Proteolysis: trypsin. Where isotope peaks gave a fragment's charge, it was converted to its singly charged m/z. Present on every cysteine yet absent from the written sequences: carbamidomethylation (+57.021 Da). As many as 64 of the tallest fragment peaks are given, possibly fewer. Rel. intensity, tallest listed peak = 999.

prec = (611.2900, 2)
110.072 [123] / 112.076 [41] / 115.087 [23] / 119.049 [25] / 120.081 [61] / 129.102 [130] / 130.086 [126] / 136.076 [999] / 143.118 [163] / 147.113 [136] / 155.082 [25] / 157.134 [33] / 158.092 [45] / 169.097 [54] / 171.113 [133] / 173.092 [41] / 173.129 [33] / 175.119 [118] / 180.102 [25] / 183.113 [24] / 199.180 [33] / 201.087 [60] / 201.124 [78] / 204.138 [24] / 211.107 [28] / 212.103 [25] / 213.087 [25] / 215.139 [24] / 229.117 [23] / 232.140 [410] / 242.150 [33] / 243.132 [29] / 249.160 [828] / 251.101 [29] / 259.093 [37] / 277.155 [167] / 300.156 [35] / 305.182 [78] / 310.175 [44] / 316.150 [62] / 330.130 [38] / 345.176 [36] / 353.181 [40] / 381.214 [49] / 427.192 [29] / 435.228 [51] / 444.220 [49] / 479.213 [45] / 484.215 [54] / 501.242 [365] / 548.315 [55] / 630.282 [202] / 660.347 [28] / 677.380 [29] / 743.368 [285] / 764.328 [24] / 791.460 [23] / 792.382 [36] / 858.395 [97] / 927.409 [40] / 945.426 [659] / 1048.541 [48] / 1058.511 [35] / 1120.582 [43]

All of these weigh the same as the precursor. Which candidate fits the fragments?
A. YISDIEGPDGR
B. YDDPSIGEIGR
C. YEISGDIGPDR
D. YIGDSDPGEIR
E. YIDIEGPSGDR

A, namely YISDIEGPDGR.

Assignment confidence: 99%
Fragment matches:
y1: 175.119
y2: 232.140
y4: 444.220
y5: 501.242
y6: 630.282
y7: 743.368
y8: 858.395
y9: 945.426
y10: 1058.511
b2: 277.155
b4: 479.213
y1-17: 158.092
y4-17: 427.192
y5-17: 484.215
y9-18: 927.409
a2: 249.160
GP internal: 155.082
IS-28 internal: 173.129
IS-18 internal: 183.113
IS internal: 201.124
PD internal: 213.087
IE-28 internal: 215.139
DI internal: 229.117
IE internal: 243.132
IEG internal: 300.156
ISD internal: 316.150
immonium Y: 136.076